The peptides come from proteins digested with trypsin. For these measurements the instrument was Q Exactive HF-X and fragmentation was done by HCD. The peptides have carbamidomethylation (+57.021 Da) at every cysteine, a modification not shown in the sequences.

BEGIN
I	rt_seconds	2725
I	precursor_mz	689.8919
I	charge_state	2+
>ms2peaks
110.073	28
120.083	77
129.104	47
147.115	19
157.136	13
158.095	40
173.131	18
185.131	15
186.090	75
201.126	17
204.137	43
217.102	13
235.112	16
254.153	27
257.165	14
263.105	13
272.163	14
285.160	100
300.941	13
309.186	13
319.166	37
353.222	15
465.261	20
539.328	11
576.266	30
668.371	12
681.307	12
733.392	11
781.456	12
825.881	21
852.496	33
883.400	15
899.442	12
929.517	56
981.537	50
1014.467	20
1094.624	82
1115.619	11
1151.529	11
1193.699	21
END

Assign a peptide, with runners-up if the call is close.
- NAVLEAIETYKK | secure, 99%

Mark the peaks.
147.115 (y1 +K) | 539.328 (y4 +TYK) | 668.371 (y5 +E) | 781.456 (y6 +I) | 852.496 (y7 +A) | 981.537 (y8 +E) | 1094.624 (y9 +L) | 1193.699 (y10 +V) | 186.090 (b2 +NA) | 285.160 (b3 +V) | 129.104 (y1-H2O) | 158.095 (a2) | 257.165 (a3) | 157.136 (internal-AI-CO) | 185.131 (internal-AI)

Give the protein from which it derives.
Glutamyl-tRNA(Gln) amidotransferase subunit A (gatA, A0A5F0MIG2, Carnobacterium divergens), residues 276 to 287.

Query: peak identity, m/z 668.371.
m/z 668.371 is labelled y5, which refers to the last 5 residues (ETYKK), charge 1+.

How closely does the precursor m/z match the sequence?
theoretical_mz=689.8825; error=+13.7 ppm.

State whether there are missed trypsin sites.
1 altogether: after K11.